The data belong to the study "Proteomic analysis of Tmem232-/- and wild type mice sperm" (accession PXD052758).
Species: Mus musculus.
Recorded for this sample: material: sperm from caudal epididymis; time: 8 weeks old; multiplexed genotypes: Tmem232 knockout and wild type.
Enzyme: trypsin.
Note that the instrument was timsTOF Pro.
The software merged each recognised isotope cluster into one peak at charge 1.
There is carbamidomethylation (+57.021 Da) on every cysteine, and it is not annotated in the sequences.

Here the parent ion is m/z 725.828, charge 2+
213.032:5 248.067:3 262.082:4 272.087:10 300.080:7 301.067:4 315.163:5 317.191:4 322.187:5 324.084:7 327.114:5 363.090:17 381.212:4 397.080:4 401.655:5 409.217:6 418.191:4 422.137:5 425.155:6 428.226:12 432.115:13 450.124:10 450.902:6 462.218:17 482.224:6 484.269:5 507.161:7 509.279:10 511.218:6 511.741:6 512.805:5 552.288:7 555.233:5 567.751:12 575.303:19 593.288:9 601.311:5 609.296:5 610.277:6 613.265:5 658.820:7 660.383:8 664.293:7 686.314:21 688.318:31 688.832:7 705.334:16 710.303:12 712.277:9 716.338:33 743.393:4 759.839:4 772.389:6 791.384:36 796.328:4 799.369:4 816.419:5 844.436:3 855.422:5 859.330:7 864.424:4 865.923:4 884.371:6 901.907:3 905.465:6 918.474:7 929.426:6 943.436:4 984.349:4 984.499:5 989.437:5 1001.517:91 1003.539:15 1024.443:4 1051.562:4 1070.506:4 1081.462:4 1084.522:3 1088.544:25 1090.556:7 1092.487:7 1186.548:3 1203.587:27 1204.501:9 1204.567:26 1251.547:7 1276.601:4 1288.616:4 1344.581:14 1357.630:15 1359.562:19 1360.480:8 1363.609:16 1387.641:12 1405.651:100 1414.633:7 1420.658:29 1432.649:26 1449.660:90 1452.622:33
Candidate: SCDSPLSELGEEK [good, 90%]
Modified residues: only the fixed ones
Backbone bonds with an ion: 7 of 12
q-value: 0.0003
Annotation:
y9: 1001.517
y7: 791.384
y11: 1203.587
y10: 1088.544
y5: 575.303
b3: 363.090
y4: 462.218
y12: 1363.609
b4-H2O: 432.115
b4: 450.124
y11-H2O++: 593.288
b9: 989.437
y9-NH3: 984.499
b2: 248.067
y11-NH3: 1186.548